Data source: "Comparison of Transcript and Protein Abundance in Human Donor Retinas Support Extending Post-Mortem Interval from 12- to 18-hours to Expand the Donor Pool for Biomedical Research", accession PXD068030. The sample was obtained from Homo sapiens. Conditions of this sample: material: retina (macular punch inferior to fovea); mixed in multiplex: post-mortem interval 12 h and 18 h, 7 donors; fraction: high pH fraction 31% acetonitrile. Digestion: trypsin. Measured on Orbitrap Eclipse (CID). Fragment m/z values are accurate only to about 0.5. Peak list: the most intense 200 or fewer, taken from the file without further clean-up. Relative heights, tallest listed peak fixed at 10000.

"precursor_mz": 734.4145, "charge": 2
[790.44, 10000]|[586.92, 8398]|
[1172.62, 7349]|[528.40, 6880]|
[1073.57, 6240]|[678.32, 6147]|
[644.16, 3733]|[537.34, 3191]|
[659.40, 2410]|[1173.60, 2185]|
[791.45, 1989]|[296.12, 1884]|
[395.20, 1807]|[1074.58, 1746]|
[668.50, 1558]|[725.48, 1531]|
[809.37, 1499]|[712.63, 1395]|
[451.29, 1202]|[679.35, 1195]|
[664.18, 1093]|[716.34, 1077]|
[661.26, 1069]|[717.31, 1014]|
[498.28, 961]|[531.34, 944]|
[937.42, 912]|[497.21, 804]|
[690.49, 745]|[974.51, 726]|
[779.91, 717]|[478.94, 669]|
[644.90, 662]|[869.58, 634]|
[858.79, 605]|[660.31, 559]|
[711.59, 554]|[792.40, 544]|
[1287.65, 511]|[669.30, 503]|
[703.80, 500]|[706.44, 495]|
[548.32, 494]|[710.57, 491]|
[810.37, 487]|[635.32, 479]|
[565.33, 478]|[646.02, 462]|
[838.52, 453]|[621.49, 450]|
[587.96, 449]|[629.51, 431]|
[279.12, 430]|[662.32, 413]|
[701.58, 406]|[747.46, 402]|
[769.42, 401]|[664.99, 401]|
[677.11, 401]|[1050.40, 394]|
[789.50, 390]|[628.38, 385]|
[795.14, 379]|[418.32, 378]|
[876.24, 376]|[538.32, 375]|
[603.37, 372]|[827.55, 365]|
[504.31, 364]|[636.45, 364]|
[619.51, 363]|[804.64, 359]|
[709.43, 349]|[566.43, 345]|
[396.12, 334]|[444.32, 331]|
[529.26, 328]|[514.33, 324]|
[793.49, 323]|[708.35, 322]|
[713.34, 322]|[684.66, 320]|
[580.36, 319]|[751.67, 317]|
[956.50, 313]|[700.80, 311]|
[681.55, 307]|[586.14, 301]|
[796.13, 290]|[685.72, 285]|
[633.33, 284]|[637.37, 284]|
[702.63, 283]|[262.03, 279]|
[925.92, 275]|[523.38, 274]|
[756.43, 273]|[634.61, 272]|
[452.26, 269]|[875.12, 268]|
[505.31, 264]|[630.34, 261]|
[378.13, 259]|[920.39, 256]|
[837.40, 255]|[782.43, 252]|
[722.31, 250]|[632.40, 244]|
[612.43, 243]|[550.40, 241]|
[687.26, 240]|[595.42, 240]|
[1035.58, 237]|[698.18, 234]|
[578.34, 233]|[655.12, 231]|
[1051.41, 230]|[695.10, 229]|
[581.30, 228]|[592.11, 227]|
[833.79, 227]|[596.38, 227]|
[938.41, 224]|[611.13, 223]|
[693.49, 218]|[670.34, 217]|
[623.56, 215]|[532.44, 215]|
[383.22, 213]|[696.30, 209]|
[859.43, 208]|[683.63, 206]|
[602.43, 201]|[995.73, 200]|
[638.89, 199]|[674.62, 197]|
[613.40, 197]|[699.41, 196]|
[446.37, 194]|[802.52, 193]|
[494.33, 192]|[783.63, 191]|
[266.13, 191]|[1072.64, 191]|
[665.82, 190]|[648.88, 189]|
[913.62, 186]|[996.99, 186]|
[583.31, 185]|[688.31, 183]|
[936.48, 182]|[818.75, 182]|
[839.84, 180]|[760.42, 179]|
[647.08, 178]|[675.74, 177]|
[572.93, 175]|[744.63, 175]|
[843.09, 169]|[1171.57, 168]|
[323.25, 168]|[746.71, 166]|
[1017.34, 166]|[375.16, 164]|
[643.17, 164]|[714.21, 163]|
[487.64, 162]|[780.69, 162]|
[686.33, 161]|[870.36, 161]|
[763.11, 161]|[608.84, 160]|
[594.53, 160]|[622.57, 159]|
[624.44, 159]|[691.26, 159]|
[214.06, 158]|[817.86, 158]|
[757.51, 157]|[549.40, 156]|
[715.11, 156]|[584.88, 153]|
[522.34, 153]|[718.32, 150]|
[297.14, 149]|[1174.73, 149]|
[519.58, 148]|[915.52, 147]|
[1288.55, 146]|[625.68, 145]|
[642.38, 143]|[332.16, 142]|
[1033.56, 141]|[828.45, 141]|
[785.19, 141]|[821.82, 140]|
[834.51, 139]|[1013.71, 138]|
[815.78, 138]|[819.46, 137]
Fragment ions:
* 279.12 = y2-NH3
* 296.12 = y2
* 378.13 = y3-NH3
* 395.20 = y3
* 396.12 = y3 M+1
* 418.32 = b1
* 531.34 = b2
* 532.44 = b2 M+1
* 659.40 = b3
* 661.26 = y6-NH3
* 662.32 = y6-NH3 M+1
* 678.32 = y6
* 679.35 = y6 M+1
* 725.48 = parent-H2O^2+
* 790.44 = b4
* 791.45 = b4 M+1
* 809.37 = y7
* 810.37 = y7 M+1
* 869.58 = b5-H2O
* 920.39 = y8-NH3
* 937.42 = y8
* 938.41 = y8 M+1
* 956.50 = b6-H2O
* 974.51 = b6
* 1050.40 = y9
* 1051.41 = y9 M+1
* 1073.57 = b7
* 1074.58 = b7 M+1
* 1172.62 = b8
* 1173.60 = b8 M+1
Interpretation: [TMTpro]-LLQMPSVVNY, probability 99%
Modifications: a TMTpro tag on the N-terminus | Calculated monoisotopic mass: 1466.8128 Da | Matched intensity: 42% | From protein: Inverted formin-2 (INF2, Q27J81) | Protein's organism: Homo sapiens | Neutral mass: 1466.814 Da